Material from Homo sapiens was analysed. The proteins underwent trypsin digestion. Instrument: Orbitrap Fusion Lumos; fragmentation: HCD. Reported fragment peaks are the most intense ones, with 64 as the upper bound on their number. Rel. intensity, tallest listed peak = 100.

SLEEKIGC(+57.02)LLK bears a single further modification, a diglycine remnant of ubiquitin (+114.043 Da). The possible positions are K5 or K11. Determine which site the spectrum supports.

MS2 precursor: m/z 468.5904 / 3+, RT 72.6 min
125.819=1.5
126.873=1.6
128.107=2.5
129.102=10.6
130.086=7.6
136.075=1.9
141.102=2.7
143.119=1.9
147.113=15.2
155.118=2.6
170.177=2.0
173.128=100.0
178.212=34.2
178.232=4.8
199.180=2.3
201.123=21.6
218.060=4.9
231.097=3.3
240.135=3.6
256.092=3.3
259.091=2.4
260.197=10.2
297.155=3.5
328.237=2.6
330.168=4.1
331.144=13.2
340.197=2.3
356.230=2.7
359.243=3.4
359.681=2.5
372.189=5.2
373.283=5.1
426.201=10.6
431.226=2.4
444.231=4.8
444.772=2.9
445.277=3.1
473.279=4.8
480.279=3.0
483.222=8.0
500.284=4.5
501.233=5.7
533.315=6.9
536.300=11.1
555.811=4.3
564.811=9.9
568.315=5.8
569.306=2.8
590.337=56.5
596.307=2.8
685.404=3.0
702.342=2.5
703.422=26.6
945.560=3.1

Compatible with y(1) at 147.113, y(5) at 590.337 and y(6) at 703.422: K5. Not compatible: K11. SLEEK(+114.04)IGC(+57.02)LLK, modified at K5.

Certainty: very strong, 99%
Peaks accounted for: 173.128 a(2) | 590.337 y(5) | 703.422 y(6) | 201.123 b(2) | 147.113 y(1) | 331.144 internal IGC(+57.02) | 129.102 y(1)-H2O | 260.197 y(2) | 483.222 internal EEK(+114.04)-H2O | 130.086 y(1)-NH3 | 533.315 y(4) | 501.233 internal EEK(+114.04) | 372.189 internal EK(+114.04) | 373.283 y(3) | 218.060 internal GC(+57.02) | 444.231 internal IGC(+57.02)L | 473.279 y(7)^2+ | 330.168 b(3) | 945.560 y(7) | 356.230 internal K(+114.04)I | 328.237 internal K(+114.04)I-CO